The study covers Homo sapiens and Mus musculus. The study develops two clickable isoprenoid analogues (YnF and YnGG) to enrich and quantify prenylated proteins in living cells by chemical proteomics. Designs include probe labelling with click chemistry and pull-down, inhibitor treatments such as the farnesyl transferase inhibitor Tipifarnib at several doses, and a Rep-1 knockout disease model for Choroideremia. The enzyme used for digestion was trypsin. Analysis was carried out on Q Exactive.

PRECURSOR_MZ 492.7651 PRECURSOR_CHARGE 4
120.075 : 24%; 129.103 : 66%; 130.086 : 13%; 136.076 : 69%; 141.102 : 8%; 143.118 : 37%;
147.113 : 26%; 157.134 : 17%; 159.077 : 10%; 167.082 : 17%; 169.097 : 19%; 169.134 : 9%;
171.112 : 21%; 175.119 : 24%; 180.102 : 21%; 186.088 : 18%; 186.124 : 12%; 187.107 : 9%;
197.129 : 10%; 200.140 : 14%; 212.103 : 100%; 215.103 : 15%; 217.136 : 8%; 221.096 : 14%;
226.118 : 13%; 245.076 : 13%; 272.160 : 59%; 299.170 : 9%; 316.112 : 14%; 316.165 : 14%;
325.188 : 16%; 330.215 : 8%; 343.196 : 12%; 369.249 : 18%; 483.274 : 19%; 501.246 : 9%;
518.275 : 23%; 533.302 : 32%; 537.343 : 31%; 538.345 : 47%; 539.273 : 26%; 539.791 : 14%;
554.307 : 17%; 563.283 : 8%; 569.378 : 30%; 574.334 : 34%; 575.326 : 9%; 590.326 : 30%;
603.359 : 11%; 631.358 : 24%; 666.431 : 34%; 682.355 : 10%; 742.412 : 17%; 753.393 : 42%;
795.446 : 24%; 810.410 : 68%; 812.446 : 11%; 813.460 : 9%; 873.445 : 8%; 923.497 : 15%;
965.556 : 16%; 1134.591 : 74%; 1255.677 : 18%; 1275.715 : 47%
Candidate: FKGQILM[Oxidation]PNIGYGSNK[Carbamidomethyl]K
Est. probability: 0.70
Other possibilities: -
Peak assignments:
120.075 : 24% [none]; 129.103 : 66% [y1-H2O]; 130.086 : 13% [y1-NH3]; 136.076 : 69% [immonium Y]; 141.102 : 8% [none]; 143.118 : 37% [none];
147.113 : 26% [y1]; 157.134 : 17% [none]; 159.077 : 10% [none]; 167.082 : 17% [none]; 169.097 : 19% [none]; 169.134 : 9% [none];
171.112 : 21% [none]; 175.119 : 24% [none]; 180.102 : 21% [none]; 186.088 : 18% [none]; 186.124 : 12% [none]; 187.107 : 9% [none];
197.129 : 10% [none]; 200.140 : 14% [none]; 212.103 : 100% [none]; 215.103 : 15% [none]; 217.136 : 8% [none]; 221.096 : 14% [none];
226.118 : 13% [none]; 245.076 : 13% [none]; 272.160 : 59% [none]; 299.170 : 9% [GQI internal]; 316.112 : 14% [none]; 316.165 : 14% [b3-NH3];
325.188 : 16% [PNI internal]; 330.215 : 8% [none]; 343.196 : 12% [none]; 369.249 : 18% [none]; 483.274 : 19% [none]; 501.246 : 9% [none];
518.275 : 23% [none]; 533.302 : 32% [y4]; 537.343 : 31% [none]; 538.345 : 47% [none]; 539.273 : 26% [none]; 539.791 : 14% [none];
554.307 : 17% [none]; 563.283 : 8% [none]; 569.378 : 30% [none]; 574.334 : 34% [b5]; 575.326 : 9% [none]; 590.326 : 30% [y5];
603.359 : 11% [none]; 631.358 : 24% [none]; 666.431 : 34% [none]; 682.355 : 10% [none]; 742.412 : 17% [none]; 753.393 : 42% [y6];
795.446 : 24% [none]; 810.410 : 68% [y7]; 812.446 : 11% [none]; 813.460 : 9% [none]; 873.445 : 8% [none]; 923.497 : 15% [y8];
965.556 : 16% [none]; 1134.591 : 74% [y10]; 1255.677 : 18% [none]; 1275.715 : 47% [none]